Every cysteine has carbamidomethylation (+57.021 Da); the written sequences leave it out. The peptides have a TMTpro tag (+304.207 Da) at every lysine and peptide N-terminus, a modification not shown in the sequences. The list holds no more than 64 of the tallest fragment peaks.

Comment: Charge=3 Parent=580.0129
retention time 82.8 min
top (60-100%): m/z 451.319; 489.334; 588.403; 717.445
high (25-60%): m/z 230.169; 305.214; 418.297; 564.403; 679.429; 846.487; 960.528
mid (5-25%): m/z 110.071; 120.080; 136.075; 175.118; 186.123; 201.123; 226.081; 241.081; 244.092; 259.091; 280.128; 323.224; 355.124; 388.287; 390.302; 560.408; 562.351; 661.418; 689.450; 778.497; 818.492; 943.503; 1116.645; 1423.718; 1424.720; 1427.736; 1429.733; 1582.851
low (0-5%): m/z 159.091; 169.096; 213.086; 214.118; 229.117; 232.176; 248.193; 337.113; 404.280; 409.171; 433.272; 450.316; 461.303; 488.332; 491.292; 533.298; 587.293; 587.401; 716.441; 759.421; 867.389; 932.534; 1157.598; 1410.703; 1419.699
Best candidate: IAVEENVDLK (firm)
Modified residues: only the fixed ones
Monoisotopic mass: 1737.0169 Da
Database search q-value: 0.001
Protein match: Dolichyl-diphosphooligosaccharide--protein glycosyltransferase subunit 1 (Rpn1, Q91YQ5)
Protein positions: 243-252
Taxon: Mus musculus
Precursor neutral mass: 1737.017 Da
Specificity: one end was not made by the enzyme
Fragment ions: 186.123 int NV-CO, 201.123 int VE-CO, 214.118 int NV, 226.081 int EN-H2O, 229.117 int VE, 241.081 int EE-H2O, 244.092 int EN, 259.091 int EE, 305.214 intact tag, 390.302 a1, 418.297 b1, 451.319 y1, 489.334 b2, 560.408 a3, 564.403 y2, 588.403 b3, 661.418 y3-H2O, 679.429 y3, 689.450 a4, 717.445 b4, 778.497 y4, 818.492 a5, 846.487 b5, 932.534 a6, 943.503 b6-NH3, 960.528 b6, 1157.598 b8-NH3

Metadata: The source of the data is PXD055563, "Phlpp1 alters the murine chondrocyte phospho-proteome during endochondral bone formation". Sample: Mus musculus. Sample conditions: material: chondrocytes; extract: total protein (unenriched); fraction: 11. The protease here was trypsin. The instrument was Orbitrap Fusion Lumos.